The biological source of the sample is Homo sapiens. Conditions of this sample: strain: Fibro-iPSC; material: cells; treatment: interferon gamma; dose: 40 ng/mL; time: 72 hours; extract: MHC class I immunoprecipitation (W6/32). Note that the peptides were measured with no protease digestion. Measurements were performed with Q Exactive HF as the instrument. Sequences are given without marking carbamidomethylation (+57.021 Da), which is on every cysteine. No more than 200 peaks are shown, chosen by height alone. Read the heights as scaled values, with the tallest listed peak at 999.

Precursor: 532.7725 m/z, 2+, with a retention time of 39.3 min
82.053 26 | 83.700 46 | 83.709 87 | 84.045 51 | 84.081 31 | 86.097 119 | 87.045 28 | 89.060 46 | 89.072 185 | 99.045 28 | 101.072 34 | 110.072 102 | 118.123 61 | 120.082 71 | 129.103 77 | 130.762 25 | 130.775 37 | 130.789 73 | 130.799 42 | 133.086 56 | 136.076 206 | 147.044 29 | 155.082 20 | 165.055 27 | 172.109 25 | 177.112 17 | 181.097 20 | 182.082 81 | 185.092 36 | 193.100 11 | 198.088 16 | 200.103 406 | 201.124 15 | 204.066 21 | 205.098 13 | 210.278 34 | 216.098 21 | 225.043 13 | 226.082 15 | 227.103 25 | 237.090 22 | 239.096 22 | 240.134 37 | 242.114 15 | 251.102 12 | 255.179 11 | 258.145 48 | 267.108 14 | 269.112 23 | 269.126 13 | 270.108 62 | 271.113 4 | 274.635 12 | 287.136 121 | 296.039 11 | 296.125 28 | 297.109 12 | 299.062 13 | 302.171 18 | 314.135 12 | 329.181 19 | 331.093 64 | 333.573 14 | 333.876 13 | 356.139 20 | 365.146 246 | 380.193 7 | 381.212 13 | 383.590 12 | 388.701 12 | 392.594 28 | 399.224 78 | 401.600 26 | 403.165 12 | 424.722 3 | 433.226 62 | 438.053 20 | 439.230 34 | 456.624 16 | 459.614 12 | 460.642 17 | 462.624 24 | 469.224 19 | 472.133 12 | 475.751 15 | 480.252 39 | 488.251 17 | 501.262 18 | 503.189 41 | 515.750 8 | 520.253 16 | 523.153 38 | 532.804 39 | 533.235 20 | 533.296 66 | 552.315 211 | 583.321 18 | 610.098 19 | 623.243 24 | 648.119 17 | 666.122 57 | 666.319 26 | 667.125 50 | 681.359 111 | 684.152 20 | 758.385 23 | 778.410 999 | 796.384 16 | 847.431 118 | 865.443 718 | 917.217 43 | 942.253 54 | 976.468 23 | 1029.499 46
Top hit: AQSPELRTY [99%]
Modifications: none; Formula: C46H73N13O16; Explained intensity: 55%; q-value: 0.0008; Source protein: 28S rRNA (uridine-N(3))-methyltransferase (SPOUT1, Q5T280); Residues: 87-95; Observed mass: 1063.530 Da
Peak annotations: 778.410: y6+; 865.443: y7+; 200.103: b2+; 552.315: y4+; 136.076: Y immonium; 287.136: b3+; 86.097: L/I immonium; 847.431: y7-H2O+; 681.359: y5+; 182.082: y1+; 270.108: b3-NH3+; 433.226: y7++; 84.045: E-H2O immonium; 185.092: int SP; 439.230: y3+; 101.072: Q immonium; 296.125: int SPE-H2O; 172.109: a2+; 227.103: int PE; 976.468: y8-NH3+; 216.098: int QS; 488.251: y8-H2O++; 198.088: int QS-H2O; 269.126: b3-H2O+; 314.135: int SPE; 271.113: b3-NH3+ isotope